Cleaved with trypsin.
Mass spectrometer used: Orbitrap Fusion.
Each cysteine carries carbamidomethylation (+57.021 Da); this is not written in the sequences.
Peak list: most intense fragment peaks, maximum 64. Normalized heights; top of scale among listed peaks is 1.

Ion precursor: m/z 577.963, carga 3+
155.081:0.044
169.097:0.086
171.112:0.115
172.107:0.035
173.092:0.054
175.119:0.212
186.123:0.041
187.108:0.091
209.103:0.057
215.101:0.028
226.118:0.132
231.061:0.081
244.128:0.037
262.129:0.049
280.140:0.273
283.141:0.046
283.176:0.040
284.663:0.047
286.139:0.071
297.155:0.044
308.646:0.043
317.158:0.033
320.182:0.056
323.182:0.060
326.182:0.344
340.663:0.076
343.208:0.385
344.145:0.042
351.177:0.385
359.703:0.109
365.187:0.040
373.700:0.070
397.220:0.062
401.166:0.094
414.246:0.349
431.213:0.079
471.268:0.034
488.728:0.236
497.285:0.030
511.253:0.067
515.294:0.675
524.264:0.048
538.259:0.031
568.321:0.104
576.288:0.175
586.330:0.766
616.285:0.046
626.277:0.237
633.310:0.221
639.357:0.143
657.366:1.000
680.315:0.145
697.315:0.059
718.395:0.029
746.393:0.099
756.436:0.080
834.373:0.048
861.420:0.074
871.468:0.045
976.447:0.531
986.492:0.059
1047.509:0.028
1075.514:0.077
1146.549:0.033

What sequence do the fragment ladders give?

Converting the precursor at m/z 577.963 (3+) to neutral mass gives 1730.867 Da.

y ladder from the C-terminus, baseline water + proton = 19.018:
y1 175.119: +156.101 = R
y3 343.208: +168.089 = tentatively A + P, order unknown
y4 414.246: +71.038 = A
y5 515.294: +101.048 = T
y6 586.330: +71.036 = A
y7 657.366: +71.036 = A
y8 756.436: +99.070 = V
y9 871.468: +115.032 = D
y10 986.492: +115.024 = D
Whole peptide (MH+) minus the last y ion: 745.38 = residues not identified by this step

The b series goes from the N-terminus, and its starting value is a proton (1.007):
b 280.140: +279.133 = residues not identified by this step
b 351.177: +71.037 = A
b 576.288: +225.111 = tentatively P + Q, order unknown
b 633.310: +57.022 = G
b 746.393: +113.083 = L/I
b 861.420: +115.027 = D
b 976.447: +115.027 = D
b 1075.514: +99.067 = V
b 1146.549: +71.035 = A

The steps fix [279.133]A[225.111]GLDDVAATA[168.089]R, where a mass stands for residues that they leave open. Leu and Ile weigh the same, so both are written L.

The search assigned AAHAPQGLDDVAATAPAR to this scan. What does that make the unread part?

AAH accounts for the 279.133 gap (calc. 279.133).
PQ accounts for the 225.111 gap (calc. 225.111).
PA accounts for the 168.089 gap (calc. 168.090).
Calculated mass 1730.870 Da; observed 1730.867 Da.

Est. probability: 99%
Peak identities: y7 (657.366), y6 (586.330), y5 (515.294), b10 (976.447), y3 (343.208), b4 (351.177), y4 (414.246), y3-NH3 (326.182), b3 (280.140), int PQGLDD (626.277), b10++ (488.728), b7 (633.310), y1 (175.119), b6 (576.288), y7-H2O (639.357), int PQ (226.118), int GL (171.112), y6-H2O (568.321), b8 (746.393), int GLDD (401.166), int DV-CO (187.108), int AP (169.097), int DD (231.061), y8 (756.436), b9++ (431.213), b11 (1075.514), b9 (861.420), int GLD (286.139), b8++ (373.700), int PQGLD (511.253), y4-NH3 (397.220), a4 (323.182), y10 (986.492), int AH (209.103), y7-H2O++ (320.182), int AT (173.092), b3-H2O (262.129), y6-H2O++ (284.663), int PQG (283.141), b7-NH3 (616.285), y9 (871.468), int APQ (297.155), int AT-H2O (155.081), b7-NH3++ (308.646), int LDD (344.145), b8-NH3++ (365.187), int AAT (244.128), y3++ (172.107), b7++ (317.158), b12 (1146.549), b11++ (538.259), y5-H2O (497.285), a8 (718.395), int DV (215.101)